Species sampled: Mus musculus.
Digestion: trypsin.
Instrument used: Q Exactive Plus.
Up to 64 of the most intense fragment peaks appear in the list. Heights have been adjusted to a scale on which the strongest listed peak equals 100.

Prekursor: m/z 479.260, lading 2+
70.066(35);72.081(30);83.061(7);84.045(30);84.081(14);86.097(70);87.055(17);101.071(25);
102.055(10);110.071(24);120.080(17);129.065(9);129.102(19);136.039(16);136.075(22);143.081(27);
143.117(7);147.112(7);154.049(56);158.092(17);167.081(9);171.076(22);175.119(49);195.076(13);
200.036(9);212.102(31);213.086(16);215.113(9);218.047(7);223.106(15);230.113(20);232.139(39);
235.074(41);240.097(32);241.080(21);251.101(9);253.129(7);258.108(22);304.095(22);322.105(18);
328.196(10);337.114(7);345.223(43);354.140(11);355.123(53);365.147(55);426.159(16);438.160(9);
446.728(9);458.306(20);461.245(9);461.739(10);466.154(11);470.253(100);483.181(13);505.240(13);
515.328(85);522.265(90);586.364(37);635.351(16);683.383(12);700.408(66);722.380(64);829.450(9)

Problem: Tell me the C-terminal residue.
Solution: Arginine, written R.

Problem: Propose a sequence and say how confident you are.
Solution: QENAGLLGR
Certainty: near certain

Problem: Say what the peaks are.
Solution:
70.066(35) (?);72.081(30) (?);83.061(7) (?);84.045(30) (Imm-E-H2O);84.081(14) (?);86.097(70) (Imm-L/I);87.055(17) (Imm-N);101.071(25) (a1);
102.055(10) (Imm-E);110.071(24) (?);120.080(17) (?);129.065(9) (internal AG);129.102(19) (?);136.039(16) (?);136.075(22) (?);143.081(27) (?);
143.117(7) (?);147.112(7) (?);154.049(56) (?);158.092(17) (y1-NH3);167.081(9) (?);171.076(22) (?);175.119(49) (y1);195.076(13) (?);
200.036(9) (?);212.102(31) (?);213.086(16) (?);215.113(9) (y2-NH3);218.047(7) (?);223.106(15) (?);230.113(20) (a2);232.139(39) (y2);
235.074(41) (?);240.097(32) (b2-H2O);241.080(21) (b2-NH3);251.101(9) (?);253.129(7) (?);258.108(22) (b2);304.095(22) (?);322.105(18) (?);
328.196(10) (y3-NH3);337.114(7) (?);345.223(43) (y3);354.140(11) (b3-H2O);355.123(53) (b3-NH3);365.147(55) (?);426.159(16) (b4-NH3);438.160(9) (?);
446.728(9) (?);458.306(20) (y4);461.245(9) (?);461.739(10) (?);466.154(11) (?);470.253(100) (precursor-H2O^2);483.181(13) (b5-NH3);505.240(13) (?);
515.328(85) (y5);522.265(90) (?);586.364(37) (y6);635.351(16) (?);683.383(12) (y7-NH3);700.408(66) (y7);722.380(64) (?);829.450(9) (y8)

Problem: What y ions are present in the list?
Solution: y1, y2, y3, y4, y5, y6, y7 and y8.

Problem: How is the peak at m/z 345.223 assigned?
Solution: The ion y3 accounts for m/z 345.223: the last 3 residues (LGR), charge 1+.

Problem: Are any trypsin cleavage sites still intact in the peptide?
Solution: Zero.

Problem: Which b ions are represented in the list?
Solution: b2.